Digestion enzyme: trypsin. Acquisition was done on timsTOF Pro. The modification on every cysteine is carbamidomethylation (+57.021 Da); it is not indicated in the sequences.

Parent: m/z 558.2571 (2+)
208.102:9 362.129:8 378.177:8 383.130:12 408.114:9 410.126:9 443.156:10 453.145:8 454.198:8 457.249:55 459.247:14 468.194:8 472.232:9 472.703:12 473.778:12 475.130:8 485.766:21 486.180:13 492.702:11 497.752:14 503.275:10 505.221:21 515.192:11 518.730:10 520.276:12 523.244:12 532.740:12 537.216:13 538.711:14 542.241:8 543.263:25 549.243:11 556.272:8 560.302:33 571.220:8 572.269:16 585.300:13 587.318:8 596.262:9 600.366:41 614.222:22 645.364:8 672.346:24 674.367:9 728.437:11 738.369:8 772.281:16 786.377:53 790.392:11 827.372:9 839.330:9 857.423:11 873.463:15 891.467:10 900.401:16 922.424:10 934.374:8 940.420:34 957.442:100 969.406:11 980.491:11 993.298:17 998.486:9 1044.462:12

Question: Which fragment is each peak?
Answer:
- 957.44: y8+
- 457.25: y3+
- 786.38: y6+
- 940.42: y8-NH3+
- 672.35: y5+
- 585.30: y4+
- 1044.46: y9+
- 969.41: b9+

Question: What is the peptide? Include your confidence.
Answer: ASGNNSQFYK (very high)

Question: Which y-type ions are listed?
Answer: y3, y4, y5, y6, y8 and y9.

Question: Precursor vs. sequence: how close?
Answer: m/z (calc) = 558.2594; error = -4.2 ppm.

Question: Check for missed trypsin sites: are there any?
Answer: No site was missed.